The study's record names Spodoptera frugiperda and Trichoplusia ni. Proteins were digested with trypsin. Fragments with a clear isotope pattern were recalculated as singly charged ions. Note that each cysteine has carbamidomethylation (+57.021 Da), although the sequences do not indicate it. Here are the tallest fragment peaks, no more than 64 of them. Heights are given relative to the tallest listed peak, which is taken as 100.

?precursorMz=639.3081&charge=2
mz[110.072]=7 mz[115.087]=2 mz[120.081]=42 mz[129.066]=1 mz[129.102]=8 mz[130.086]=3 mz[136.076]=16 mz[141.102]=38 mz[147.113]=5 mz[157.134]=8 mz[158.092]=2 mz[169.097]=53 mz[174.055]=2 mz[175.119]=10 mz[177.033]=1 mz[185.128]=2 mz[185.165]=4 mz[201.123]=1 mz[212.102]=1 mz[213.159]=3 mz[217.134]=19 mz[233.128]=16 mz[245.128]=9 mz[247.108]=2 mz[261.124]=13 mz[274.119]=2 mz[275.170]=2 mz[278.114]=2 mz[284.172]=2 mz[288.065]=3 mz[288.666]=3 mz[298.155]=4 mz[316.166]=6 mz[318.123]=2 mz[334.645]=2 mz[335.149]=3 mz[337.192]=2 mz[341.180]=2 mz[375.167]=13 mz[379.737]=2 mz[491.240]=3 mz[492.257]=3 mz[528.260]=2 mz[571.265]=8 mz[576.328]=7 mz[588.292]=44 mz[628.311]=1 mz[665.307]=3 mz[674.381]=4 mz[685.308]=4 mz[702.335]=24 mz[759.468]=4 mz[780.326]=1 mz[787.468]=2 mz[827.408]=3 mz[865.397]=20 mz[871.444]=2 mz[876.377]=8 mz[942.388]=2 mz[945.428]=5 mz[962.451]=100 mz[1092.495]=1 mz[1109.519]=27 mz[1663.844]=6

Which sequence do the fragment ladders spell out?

The uncharged mass of the precursor at m/z 639.3081 (2+) is 1276.602 Da.

y series, reading in from the C-terminus, initial value water plus a proton (19.018):
y1 175.119: +156.101 = R
y2 335.149: +160.030 = C(+57.02)
y? 491.240: +156.091 = a gap (could be R, or G + V, in either order)
y? 588.292: +97.052 = P
y? 702.335: +114.043 = N
y? 865.397: +163.062 = Y
y? 962.451: +97.054 = P
y? 1109.519: +147.068 = F
End of the y ladder to MH+: 168.09 = a gap (could be A + P, in either order)

From a start of one proton (1.007), the b ions read from the N-terminal end:
b2 169.097: +168.090 = a gap (could be A + P, in either order)
b3 316.166: +147.069 = F

These steps get as far as [gap 168.090]FPYNP[gap 156.091]CR, leaving the gaps open.

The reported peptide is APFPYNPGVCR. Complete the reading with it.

168.090 = AP (calculated 168.090)
156.091 = GV (calculated 156.090)
Calculated mass 1276.602 Da; observed 1276.602 Da.

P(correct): 99%
Peaks accounted for: 175.119 [y1 +R] | 335.149 [y2 +C] | 491.240 [y4 +GV] | 588.292 [y5 +P] | 702.335 [y6 +N] | 865.397 [y7 +Y] | 962.451 [y8 +P] | 1109.519 [y9 +F] | 169.097 [b2 +AP] | 316.166 [b3 +F] | 158.092 [y1-NH3] | 318.123 [y2-NH3] | 571.265 [y5-NH3] | 685.308 [y6-NH3] | 945.428 [y8-NH3] | 1092.495 [y9-NH3] | 298.155 [b3-H2O] | 141.102 [a2] | 212.102 [int(NP)] | 217.134 [int(PF-CO)] | 233.128 [int(PY-CO)] | 245.128 [int(PF)] | 261.124 [int(PY)] | 278.114 [int(YN)] | 375.167 [int(PYN)] | 628.311 [int(PYNPGV)] | 120.081 [Imm-F] | 136.076 [Imm-Y]